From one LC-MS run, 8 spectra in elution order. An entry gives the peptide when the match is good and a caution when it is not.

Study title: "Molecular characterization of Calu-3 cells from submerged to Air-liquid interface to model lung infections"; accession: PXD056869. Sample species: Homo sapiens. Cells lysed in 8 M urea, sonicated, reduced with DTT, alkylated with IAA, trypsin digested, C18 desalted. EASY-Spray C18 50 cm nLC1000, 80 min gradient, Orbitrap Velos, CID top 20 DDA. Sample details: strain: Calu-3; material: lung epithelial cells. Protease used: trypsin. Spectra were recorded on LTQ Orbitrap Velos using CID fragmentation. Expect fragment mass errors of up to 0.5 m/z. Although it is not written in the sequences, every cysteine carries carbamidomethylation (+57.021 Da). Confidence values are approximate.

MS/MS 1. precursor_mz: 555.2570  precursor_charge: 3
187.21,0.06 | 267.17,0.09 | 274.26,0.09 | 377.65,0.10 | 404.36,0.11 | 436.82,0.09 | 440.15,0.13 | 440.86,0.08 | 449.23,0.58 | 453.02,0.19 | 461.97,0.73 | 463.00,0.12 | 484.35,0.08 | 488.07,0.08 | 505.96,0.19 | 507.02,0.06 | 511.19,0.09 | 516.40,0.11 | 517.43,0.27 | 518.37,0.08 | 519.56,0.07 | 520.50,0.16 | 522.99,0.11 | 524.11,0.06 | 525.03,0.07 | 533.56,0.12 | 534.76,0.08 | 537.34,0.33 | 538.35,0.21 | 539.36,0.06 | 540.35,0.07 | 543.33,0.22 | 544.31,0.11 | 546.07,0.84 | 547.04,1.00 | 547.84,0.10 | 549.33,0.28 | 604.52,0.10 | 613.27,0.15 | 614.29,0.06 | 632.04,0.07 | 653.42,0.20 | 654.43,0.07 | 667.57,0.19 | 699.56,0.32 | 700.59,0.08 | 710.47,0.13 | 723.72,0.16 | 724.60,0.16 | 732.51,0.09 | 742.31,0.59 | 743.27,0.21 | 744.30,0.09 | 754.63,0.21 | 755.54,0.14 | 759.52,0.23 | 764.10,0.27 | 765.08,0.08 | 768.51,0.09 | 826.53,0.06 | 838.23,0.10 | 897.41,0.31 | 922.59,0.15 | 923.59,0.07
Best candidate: HEGCEEPATHNALAK (prob. 99%)
Modifications: only the fixed ones | Formula: C68H106N22O25S | Cleavages seen: 10 of 14 | From protein: Clathrin heavy chain 1 (CLTC, Q00610) | Location: 867-881 | Order taken from the database: G3-C4, P7-T9, L13-A14
Marked peaks: 267.17 = b2, 461.97 = y9++, 484.35 = b4, 516.40 = y5, 549.33 = precursor-H2O+++, 613.27 = b5, 614.29 = b5 13C, 632.04 = b11++, 653.42 = y6, 654.43 = y6 13C, 667.57 = b12++, 699.56 = y13++, 742.31 = b6, 743.27 = b6 13C, 759.52 = b14++, 764.10 = y14++, 922.59 = y9, 923.59 = y9 13C

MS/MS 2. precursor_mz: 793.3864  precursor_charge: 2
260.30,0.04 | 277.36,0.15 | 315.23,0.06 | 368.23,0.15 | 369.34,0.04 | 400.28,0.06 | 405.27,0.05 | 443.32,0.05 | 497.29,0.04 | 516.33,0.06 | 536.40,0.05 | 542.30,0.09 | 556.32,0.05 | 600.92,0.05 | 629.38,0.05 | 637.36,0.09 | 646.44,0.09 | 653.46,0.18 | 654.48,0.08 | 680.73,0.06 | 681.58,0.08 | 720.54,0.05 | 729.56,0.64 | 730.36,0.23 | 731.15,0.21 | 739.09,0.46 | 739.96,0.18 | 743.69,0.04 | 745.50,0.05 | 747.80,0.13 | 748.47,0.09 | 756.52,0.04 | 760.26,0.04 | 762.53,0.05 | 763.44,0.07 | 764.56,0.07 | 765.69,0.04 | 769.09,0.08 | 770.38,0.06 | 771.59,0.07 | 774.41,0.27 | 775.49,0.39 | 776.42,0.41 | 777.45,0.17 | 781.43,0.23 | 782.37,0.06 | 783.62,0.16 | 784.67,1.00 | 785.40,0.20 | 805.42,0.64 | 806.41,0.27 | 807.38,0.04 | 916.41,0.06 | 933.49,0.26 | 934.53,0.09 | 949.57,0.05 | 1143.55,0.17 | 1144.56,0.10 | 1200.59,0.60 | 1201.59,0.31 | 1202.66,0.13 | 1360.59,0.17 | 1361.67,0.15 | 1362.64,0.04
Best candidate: KPCGPIQPATCNSR (prob. 99%)
Modifications: only the fixed ones | Formula: C64H108N22O21S2 | Cleavages seen: 8 of 13 | From protein: Mucin-5B (MUC5B, Q9HC84) | Location: 5366-5379 | Order taken from the database: P5-I6, P8-A9, C11-R14
Marked peaks: 368.23 = b3-H2O, 369.34 = b3-H2O 13C, 443.32 = b4, 536.40 = y4, 600.92 = y11++, 637.36 = y5, 653.46 = b6, 654.48 = b6 13C, 729.56 = y13++, 763.44 = b7-H2O, 781.43 = b7, 782.37 = b7 13C, 784.67 = precursor-H2O++, 805.42 = y7, 806.41 = y7 13C, 916.41 = y8-NH3, 933.49 = y8, 934.53 = y8 13C, 949.57 = b9, 1143.55 = y10, 1144.56 = y10 13C, 1200.59 = y11, 1201.59 = y11 13C, 1360.59 = y12, 1361.67 = y12 13C

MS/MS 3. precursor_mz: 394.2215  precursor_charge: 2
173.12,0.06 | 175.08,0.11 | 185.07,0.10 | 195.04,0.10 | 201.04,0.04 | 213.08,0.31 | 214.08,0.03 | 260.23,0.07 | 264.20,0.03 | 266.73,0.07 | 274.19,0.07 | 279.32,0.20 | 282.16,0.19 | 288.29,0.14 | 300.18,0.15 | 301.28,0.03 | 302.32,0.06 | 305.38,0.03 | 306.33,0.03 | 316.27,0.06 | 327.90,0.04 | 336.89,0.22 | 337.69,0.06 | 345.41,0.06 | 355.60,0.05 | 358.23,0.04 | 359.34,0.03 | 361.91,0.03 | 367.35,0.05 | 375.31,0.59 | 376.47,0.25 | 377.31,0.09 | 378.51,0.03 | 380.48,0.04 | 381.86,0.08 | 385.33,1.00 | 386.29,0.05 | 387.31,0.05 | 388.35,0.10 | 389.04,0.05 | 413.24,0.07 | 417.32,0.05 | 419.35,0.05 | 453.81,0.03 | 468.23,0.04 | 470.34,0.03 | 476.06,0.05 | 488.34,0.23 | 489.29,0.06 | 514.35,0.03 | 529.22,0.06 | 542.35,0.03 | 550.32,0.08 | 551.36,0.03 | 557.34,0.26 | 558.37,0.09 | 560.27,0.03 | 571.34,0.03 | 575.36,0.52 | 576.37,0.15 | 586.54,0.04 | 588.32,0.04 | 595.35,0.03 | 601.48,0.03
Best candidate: DPSLTVR (prob. 99%)
Modifications: none | Formula: C33H58N10O12 | Cleavages seen: 6 of 6 | Order taken from the database: none
Marked peaks: 175.08 = y1, 185.07 = a2, 195.04 = b2-H2O, 213.08 = b2, 274.19 = y2, 279.32 = y5-H2O++, 282.16 = b3-H2O, 288.29 = y5++, 300.18 = b3, 336.89 = y6++, 358.23 = y3-NH3, 375.31 = y3, 385.33 = precursor-H2O++, 413.24 = b4, 470.34 = y4-H2O, 488.34 = y4, 489.29 = y4 13C, 514.35 = b5, 557.34 = y5-H2O, 575.36 = y5, 576.37 = y5 13C, 595.35 = b6-H2O

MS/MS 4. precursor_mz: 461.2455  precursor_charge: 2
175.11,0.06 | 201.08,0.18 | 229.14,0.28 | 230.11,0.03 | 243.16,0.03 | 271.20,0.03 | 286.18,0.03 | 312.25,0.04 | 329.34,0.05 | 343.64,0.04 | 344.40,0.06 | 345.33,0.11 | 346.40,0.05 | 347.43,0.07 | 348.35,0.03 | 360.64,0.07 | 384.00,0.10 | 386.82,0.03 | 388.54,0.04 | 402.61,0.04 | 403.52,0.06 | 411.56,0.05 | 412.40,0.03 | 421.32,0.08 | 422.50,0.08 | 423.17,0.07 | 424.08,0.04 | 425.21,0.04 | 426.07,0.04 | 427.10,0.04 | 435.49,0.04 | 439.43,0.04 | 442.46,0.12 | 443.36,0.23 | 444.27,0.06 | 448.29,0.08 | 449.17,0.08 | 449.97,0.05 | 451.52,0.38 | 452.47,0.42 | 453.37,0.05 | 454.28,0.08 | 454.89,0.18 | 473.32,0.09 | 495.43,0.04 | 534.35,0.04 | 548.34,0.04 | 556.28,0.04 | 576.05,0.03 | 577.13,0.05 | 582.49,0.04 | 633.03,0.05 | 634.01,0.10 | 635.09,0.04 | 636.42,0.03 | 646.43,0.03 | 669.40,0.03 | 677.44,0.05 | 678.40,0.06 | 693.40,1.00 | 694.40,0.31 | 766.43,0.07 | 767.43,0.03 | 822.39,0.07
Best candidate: VEGYQGLR (prob. 99%)
Modifications: none | Formula: C40H64N12O13 | Cleavages seen: 6 of 7 | From protein: Plectin (PLEC, Q15149) | Location: 309-316 | Order taken from the database: G6-L7
Marked peaks: 175.11 = y1, 201.08 = a2, 229.14 = b2, 271.20 = y2-NH3, 286.18 = b3, 345.33 = y3, 452.47 = precursor-H2O++, 473.32 = y4, 636.42 = y5, 693.40 = y6, 694.40 = y6 13C, 822.39 = y7

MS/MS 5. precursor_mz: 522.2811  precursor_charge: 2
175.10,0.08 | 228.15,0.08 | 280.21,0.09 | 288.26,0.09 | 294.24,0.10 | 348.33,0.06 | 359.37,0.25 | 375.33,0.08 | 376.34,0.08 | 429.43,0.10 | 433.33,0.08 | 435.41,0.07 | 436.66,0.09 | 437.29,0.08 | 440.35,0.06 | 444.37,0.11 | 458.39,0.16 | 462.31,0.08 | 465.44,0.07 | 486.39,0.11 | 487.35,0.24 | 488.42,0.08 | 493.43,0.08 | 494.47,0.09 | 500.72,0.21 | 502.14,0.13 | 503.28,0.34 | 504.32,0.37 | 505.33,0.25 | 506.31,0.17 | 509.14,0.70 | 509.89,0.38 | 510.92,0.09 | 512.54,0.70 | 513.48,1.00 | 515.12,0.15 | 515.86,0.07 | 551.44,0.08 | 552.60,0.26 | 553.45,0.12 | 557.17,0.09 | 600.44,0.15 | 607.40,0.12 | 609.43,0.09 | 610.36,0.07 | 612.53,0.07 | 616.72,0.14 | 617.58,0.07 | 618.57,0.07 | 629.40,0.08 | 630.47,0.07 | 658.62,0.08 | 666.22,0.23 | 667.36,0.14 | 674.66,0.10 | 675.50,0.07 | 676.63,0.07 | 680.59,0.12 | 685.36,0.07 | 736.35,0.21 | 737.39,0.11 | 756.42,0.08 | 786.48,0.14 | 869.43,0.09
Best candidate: GAEGELQALR (prob. 99%)
Modifications: none | Formula: C43H74N14O16 | Cleavages seen: 7 of 9 | From protein: Plectin (PLEC, Q15149) | Location: 1607-1616 | Order taken from the database: G1-A2, G4-E5
Marked peaks: 175.10 = y1, 288.26 = y2, 359.37 = y3, 458.39 = y8++, 487.35 = y4, 488.42 = y4 13C, 513.48 = precursor-H2O++, 557.17 = b6, 600.44 = y5, 685.36 = b7, 756.42 = b8, 786.48 = y7, 869.43 = b9

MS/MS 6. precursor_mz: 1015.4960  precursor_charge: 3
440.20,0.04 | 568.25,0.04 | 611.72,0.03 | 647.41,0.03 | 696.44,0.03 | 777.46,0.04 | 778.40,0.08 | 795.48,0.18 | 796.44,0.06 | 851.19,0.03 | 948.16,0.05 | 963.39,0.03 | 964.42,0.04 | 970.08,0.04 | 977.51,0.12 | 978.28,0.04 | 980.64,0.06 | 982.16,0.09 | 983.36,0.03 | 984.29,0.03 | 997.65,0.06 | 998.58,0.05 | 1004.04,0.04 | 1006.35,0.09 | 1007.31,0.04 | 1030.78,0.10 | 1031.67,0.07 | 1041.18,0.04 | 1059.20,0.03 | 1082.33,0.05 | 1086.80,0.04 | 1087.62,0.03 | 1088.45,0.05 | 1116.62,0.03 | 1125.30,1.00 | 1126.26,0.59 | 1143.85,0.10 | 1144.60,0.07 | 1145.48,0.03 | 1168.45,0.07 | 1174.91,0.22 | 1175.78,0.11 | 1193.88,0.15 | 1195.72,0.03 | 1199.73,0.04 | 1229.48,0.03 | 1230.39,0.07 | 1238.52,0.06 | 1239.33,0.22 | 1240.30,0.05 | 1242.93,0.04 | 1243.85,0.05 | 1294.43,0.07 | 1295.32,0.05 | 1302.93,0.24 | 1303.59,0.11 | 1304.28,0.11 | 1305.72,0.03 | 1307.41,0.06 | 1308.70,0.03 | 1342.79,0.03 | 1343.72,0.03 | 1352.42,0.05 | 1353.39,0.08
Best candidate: GGPEVQQVPAGERPLWFICSGMGTQWR with an M+1 precursor (prob. 25%); GGPEVQQ[Deamidated]VPAGERPLWFICSGMGTQWR (prob. 5%); something else (prob. 70%)
The 1 Da shift has two readings: isotope or deamidation.
Marked peaks (top candidate): 440.20 = b5, 568.25 = b6, 647.41 = y5, 696.44 = b7, 795.48 = b8, 796.44 = b8 13C, 948.16 = y15++, 963.39 = b10, 977.51 = y25+++, 1041.18 = y17++, 1082.33 = y9, 1125.30 = y19++, 1174.91 = y20++, 1302.93 = y22++, 1305.72 = b13

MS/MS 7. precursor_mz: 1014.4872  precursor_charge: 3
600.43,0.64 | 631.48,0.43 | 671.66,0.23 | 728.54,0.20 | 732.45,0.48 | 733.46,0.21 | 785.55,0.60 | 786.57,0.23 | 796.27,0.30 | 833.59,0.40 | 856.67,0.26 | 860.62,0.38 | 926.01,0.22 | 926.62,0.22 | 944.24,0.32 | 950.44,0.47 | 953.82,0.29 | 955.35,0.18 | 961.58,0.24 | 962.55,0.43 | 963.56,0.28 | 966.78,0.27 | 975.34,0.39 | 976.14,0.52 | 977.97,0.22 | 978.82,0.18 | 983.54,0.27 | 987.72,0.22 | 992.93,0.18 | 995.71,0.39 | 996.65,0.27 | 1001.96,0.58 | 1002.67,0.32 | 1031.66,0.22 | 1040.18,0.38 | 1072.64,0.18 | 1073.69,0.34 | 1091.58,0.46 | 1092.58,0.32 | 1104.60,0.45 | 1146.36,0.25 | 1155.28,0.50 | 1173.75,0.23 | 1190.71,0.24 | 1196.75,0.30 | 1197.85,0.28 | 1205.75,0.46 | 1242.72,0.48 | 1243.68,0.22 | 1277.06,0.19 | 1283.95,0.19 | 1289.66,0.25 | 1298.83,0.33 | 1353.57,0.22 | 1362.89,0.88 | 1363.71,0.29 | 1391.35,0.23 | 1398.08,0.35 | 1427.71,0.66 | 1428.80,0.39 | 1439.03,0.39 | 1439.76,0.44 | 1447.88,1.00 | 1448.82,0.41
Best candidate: FFEEVNDPAKNDALEMVEETTWQGLK with an M+1 precursor (prob. 85%); something else (prob. 15%)
Modifications: none | Formula: C135H202N32O46S | Cleavages seen: 12 of 25 | From protein: Very long-chain specific acyl-CoA dehydrogenase, mitochondrial (ACADVL, P49748) | Location: 112-137 | Order taken from the database: F1-L14
Marked peaks: 631.48 = y5, 732.45 = y6, 733.46 = y6 13C, 796.27 = b14++, 833.59 = y7, 860.62 = b15++, 926.01 = b16++, 962.55 = y8, 963.56 = y8 13C, 975.34 = b17++, 987.72 = y17-H2O++, 1040.18 = b18++, 1091.58 = y9, 1092.58 = y9 13C, 1104.60 = b19++, 1155.28 = b20++, 1190.71 = y10, 1196.75 = b21-H2O++, 1205.75 = b21++, 1289.66 = b22-H2O++, 1298.83 = b22++, 1362.89 = b23++, 1391.35 = b24++, 1447.88 = b25++

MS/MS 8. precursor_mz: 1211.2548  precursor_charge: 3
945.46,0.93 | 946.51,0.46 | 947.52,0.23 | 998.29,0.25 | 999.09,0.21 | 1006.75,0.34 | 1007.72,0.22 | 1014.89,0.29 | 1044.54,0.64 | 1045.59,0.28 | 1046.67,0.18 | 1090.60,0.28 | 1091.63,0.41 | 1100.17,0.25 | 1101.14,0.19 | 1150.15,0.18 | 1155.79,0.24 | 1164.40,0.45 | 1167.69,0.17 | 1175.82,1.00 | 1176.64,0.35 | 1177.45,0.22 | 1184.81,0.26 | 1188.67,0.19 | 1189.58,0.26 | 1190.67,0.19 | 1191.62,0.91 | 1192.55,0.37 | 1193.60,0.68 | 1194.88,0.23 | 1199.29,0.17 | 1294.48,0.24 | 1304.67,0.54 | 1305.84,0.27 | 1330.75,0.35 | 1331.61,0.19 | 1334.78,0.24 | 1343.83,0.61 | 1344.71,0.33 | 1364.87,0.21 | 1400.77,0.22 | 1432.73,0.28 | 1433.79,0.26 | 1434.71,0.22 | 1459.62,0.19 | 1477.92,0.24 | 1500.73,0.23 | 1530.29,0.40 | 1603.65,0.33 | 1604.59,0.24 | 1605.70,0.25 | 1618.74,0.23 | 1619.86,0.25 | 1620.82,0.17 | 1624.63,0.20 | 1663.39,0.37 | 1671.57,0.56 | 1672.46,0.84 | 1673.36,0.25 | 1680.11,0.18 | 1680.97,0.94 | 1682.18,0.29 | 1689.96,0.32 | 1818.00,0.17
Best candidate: YLCGAHSDGQ[Deamidated]LQEGSPIQAWQLFVNEESTIPR (prob. 30%); YLCGAHSDGQLQEGSPIQAWQLFVNEESTIPR with an M+1 precursor (prob. 25%); YLCGAHSDGQLQ[Deamidated]EGSPIQAWQLFVNEESTIPR (prob. 15%); YLCGAHSDGQLQEGSPIQ[Deamidated]AWQLFVNEESTIPR (prob. 15%); something else (prob. 15%)
From protein: Polymeric immunoglobulin receptor (PIGR, P01833) | Location: 323-354
Marked peaks (top candidate): 945.46 = y8, 946.51 = y8 13C, 1014.89 = y17++, 1044.54 = y9, 1045.59 = y9 13C, 1091.63 = b20-H2O++, 1164.40 = b21++, 1191.62 = y10, 1192.55 = y10 13C, 1294.48 = b23++, 1304.67 = y11, 1305.84 = y11 13C, 1364.87 = y24++, 1432.73 = y12, 1433.79 = y12 13C, 1530.29 = b27++, 1618.74 = y13, 1619.86 = y13 13C, 1680.97 = b30++, 1689.96 = y14, 1818.00 = y15